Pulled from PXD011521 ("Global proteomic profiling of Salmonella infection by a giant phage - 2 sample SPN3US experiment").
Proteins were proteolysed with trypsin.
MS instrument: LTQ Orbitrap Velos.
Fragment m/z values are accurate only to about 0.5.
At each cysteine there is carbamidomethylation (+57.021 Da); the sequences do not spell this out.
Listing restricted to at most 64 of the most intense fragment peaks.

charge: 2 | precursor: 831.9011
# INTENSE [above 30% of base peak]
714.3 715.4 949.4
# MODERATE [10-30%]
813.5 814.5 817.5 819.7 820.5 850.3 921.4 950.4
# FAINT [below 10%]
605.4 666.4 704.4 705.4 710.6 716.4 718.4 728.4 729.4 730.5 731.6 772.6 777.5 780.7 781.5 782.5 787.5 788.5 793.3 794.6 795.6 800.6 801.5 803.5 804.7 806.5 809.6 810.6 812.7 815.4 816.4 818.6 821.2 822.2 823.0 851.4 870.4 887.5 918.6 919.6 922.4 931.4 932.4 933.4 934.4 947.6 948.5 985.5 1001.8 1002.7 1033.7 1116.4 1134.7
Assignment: (+42.01)-VLYEMDGVPEELAR
Estimated probability: 35%
Peaks accounted for:
y6: 714.3
y6 isotope: 715.4
b6: 793.3
y7: 813.5
prec-H2O^2+: 823.0
b7: 850.3
b7 isotope: 851.4
y8: 870.4
a8: 921.4
b8-H2O: 931.4
b8: 949.4
b8 isotope: 950.4
y9: 985.5
y10: 1116.4